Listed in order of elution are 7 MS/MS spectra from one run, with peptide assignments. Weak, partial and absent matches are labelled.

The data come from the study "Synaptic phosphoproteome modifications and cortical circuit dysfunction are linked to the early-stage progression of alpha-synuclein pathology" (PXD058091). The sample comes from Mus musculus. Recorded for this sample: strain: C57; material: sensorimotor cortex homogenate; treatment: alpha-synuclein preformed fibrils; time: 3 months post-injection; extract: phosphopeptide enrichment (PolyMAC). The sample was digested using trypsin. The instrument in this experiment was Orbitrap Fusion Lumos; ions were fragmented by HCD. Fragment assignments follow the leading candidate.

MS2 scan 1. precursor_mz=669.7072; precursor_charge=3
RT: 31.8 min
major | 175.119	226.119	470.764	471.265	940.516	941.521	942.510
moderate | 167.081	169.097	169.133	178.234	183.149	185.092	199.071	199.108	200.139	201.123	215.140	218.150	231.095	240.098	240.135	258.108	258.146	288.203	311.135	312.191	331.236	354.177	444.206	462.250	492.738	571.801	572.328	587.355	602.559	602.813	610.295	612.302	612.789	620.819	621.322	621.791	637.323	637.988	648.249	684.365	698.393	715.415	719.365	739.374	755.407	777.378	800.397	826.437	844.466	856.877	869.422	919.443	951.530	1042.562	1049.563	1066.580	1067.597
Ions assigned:
200.14	y2-18
201.12	y2-17
218.15	y2
312.19	int PIT
331.24	y3
354.18	int PQQ
462.25	y9-17^2+
470.76	y9^2+
471.27	y9^2+ 13C
587.36	y6
610.30	int PQQGQA
684.37	b6
698.39	y7-17
715.42	y7
755.41	b7
826.44	y8-17
940.52	y9
941.52	y9 13C
1049.56	b10-17
1066.58	b10
Interpretation: LKEQGQAPITPQQGQALAK selected as M+1 (prob. 0.90)

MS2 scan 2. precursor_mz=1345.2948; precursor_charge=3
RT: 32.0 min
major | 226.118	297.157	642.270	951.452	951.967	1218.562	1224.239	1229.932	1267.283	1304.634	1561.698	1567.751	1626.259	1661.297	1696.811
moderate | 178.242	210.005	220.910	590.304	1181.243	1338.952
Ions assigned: no assignments
Interpretation: no peptide assigned

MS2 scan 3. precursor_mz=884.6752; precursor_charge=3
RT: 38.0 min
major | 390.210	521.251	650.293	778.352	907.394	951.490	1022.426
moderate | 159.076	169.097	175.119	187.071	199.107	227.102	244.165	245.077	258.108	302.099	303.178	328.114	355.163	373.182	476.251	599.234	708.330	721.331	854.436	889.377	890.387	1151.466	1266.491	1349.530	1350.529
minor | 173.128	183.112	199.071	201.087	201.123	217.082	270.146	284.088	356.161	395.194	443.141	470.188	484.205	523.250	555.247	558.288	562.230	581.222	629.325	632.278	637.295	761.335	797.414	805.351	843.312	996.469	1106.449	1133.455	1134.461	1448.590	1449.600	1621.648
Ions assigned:
159.08	int EG-28
173.13	a2
175.12	y1
183.11	b2-18
187.07	int EG
201.09	int AE
201.12	b2
217.08	int DE-28
245.08	int DE
258.11	int EGA
270.15	b3-18
284.09	int EGD-18
302.10	int EGD
303.18	y2
373.18	y3-17
390.21	y3
521.25	y4
562.23	b5
632.28	y5-18
650.29	y5
721.33	y6
778.35	y7
805.35	b8
889.38	y8-18
890.39	y8-18 13C
907.39	y8
1022.43	y9
1106.45	b11
1133.46	y10-18
1134.46	y10-18 13C
1151.47	y10
1266.49	y11
1349.53	y12-98
1350.53	y12-98 13C
1448.59	y13-98
1449.60	y13-98 13C
Interpretation: LSSNC[Carbamidomethyl]SGVEGDVT[Phospho]DEDEGAEMSQR (prob. 0.99)

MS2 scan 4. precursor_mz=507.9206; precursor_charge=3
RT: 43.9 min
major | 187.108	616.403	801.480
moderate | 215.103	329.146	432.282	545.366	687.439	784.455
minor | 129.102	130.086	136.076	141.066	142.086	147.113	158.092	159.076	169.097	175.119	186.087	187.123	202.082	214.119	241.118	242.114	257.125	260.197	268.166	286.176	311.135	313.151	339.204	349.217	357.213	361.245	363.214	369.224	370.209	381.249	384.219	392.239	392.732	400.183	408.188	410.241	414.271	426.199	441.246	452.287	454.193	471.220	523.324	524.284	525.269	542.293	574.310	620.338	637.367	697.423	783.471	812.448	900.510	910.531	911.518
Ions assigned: no assignments
Interpretation: no confident match

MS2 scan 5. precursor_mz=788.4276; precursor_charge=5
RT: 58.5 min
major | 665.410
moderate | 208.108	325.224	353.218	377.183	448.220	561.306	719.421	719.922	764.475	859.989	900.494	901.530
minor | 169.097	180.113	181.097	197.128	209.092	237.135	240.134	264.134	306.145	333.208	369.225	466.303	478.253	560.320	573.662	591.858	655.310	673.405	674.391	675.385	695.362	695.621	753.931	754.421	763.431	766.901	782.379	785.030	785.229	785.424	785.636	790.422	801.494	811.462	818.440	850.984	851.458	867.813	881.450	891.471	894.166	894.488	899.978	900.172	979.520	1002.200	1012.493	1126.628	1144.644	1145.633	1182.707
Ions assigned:
169.10	int PA
197.13	int PV
208.11	b2-18
209.09	b2-17
237.14	int HV
240.13	int PAA
306.15	b3-17
325.22	int PVK
333.21	y6^2+
353.22	int PAAL
369.23	y3
377.18	b4-17
448.22	b5-17
466.30	int PAALI
560.32	b6-18
561.31	b6-17
591.86	y11^2+
665.41	y6
673.41	b7-18
674.39	b7-17
719.42	y14^2+
719.92	y14^2+ 13C
753.93	y15-98^2+
764.48	y7
785.03	precursor-17^5+
785.23	precursor-17^5+ 13C
785.42	precursor-17^5+ 13C2
801.49	b8-18
850.98	y17-98^2+
851.46	y16^2+
891.47	y17-17^2+
899.98	y17^2+
901.53	y8
1144.64	b12-17
1182.71	y11
Interpretation: QPPAALIKPASSPPSQSASPVKPPS[Phospho]PGTPALHVPAKPPR (prob. 0.20); QPPAALIKPASS[Phospho]PPSQSASPVKPPSPGTPALHVPAKPPR (prob. 0.15); QPPAALIKPASSPPSQSAS[Phospho]PVKPPSPGTPALHVPAKPPR (prob. 0.15)
The peaks do not settle the modification site.

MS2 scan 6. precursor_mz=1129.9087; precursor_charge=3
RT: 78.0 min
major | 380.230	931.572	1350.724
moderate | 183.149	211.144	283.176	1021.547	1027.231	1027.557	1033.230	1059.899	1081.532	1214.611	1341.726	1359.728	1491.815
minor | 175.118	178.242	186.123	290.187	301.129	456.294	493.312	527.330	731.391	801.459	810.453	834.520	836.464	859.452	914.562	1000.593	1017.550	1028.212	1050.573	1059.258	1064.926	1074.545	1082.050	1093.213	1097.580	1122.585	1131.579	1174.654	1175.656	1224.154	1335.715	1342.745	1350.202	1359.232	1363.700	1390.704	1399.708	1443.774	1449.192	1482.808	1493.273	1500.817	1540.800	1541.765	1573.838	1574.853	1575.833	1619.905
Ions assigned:
175.12	y1
183.15	a2
211.14	b2
283.18	int PGK
290.19	b3-18
380.23	int PPGK
456.29	y4
493.31	b5
527.33	y5
834.52	y8
931.57	y9
1000.59	y10-98
1174.65	y12-98
1175.66	y12-98 13C
1573.84	b16-98
1574.85	b16-98 13C
Interpretation: LPPGKPGVGDVSRPFS[Phospho]PPIHSSS[Phospho]PPPIAPLAR (prob. 0.45); LPPGKPGVGDVS[Phospho]RPFSPPIHSSS[Phospho]PPPIAPLAR (prob. 0.20); LPPGKPGVGDVSRPFS[Phospho]PPIHS[Phospho]SSPPPIAPLAR (prob. 0.05); LPPGKPGVGDVSRPFSPPIHS[Phospho]SS[Phospho]PPPIAPLAR (prob. 0.05)
The peaks do not settle the modification site.

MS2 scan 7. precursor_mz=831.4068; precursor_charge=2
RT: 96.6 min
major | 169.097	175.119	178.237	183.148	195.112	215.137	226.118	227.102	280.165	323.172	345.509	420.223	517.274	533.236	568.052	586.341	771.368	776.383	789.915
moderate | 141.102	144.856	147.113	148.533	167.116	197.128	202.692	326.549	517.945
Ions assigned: no assignments
Interpretation: unknown